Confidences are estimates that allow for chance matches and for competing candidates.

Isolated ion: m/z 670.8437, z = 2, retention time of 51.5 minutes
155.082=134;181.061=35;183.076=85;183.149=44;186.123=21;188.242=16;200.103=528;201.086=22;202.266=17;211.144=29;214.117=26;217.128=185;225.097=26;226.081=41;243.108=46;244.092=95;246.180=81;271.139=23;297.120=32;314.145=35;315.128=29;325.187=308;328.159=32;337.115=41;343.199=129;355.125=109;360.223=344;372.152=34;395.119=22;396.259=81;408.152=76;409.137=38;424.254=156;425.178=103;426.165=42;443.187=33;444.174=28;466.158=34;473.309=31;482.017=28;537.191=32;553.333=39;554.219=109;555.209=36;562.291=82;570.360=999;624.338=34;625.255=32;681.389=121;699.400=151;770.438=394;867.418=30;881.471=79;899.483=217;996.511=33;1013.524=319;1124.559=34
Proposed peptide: GAAQNEAEPINVK (99%)
Modifications: none | Elemental formula: C56H93N17O21 | Error: -0.3 ppm | Matched intensity: 82% | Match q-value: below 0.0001 | Protein: NADH-quinone oxidoreductase subunit I (nuoI, Q9I0J4) | Taxon: Pseudomonas aeruginosa | Observed mass: 1339.673 Da
Fragment assignments: 183.076 is int EA-H2O | 183.149 is int PI-CO | 186.123 is int NV-CO | 200.103 is b(3) | 201.086 is int EA | 211.144 is int PI | 214.117 is int NV | 226.081 is int NE-H2O | 243.108 is int QN | 244.092 is int NE | 246.180 is y(2) | 271.139 is int AAQ | 297.120 is int NEA-H2O | 314.145 is int AQN | 315.128 is int NEA | 325.187 is int PIN | 328.159 is b(4) | 343.199 is y(3)-NH3 | 360.223 is y(3) | 372.152 is int QNE | 424.254 is int PINV | 425.178 is b(5)-NH3 | 443.187 is int AQNE | 444.174 is int NEAE | 473.309 is y(4) | 553.333 is y(5)-NH3 | 554.219 is b(6)-NH3 | 562.291 is y(10)-H2O++ | 570.360 is y(5) | 625.255 is b(7)-NH3 | 681.389 is y(6)-H2O | 699.400 is y(6) | 770.438 is y(7) | 881.471 is y(8)-H2O | 899.483 is y(8) | 1013.524 is y(9) | 1124.559 is y(10)-NH3

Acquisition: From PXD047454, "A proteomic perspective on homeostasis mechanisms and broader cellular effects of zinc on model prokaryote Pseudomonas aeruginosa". Sample organism: Pseudomonas aeruginosa PAO1. Sample conditions: material: cells; medium: M9 minimal medium; time: 16 h (mid-log phase). The proteins were cleaved with trypsin. Spectra from Q Exactive.